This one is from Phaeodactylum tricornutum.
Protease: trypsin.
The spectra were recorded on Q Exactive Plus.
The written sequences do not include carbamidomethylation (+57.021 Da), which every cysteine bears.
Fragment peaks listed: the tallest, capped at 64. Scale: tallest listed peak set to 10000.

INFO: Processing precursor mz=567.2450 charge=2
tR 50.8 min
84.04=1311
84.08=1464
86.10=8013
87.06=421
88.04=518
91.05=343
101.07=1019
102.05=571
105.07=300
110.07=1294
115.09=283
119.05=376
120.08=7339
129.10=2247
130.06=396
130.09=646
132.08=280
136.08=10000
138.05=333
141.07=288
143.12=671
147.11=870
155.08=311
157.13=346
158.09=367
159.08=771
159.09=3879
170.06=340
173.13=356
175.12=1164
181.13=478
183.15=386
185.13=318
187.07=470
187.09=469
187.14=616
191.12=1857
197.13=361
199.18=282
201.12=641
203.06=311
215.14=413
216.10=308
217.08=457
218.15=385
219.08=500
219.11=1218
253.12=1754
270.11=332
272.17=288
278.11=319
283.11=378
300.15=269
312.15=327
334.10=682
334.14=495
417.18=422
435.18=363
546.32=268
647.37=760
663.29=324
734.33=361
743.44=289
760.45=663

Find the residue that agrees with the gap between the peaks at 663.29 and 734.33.
Difference 71.04, in line with alanine (A) (residue mass 71.04).

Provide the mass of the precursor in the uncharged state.
Computed: 1132.475 Da. Method: (m/z − 1.00728) × 2.

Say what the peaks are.
253.12 (y2 +YA); 219.11 (b2 +FA); 334.14 (b3 +D); 435.18 (b4 +T); 663.29 (b6 +ID); 734.33 (b7 +A); 417.18 (b4-H2O); 191.12 (a2); 159.08 (internal AD-CO); 187.07 (internal AD); 187.14 (internal TI-CO); 197.13 (internal TI-H2O); 215.14 (internal TI); 217.08 (internal DT); 219.08 (internal AM(+15.99)); 300.15 (internal IDA); 334.10 (internal DAM(+15.99)); 86.10 (Imm-L/I); 88.04 (Imm-D); 120.08 (Imm-F); 136.08 (Imm-Y)

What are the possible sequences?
{"FADTIDAM(+15.99)YA": "very high"}

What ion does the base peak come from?
m/z 136.08 = Imm-Y; the immonium ion of tyrosine.

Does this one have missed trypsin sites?
No, none.

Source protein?
Long-chain acyl-CoA synthetase 4 (U5TS58), residues 654 to 663.

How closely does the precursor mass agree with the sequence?
Calculated m/z 567.2446 implies an error of +0.7 ppm.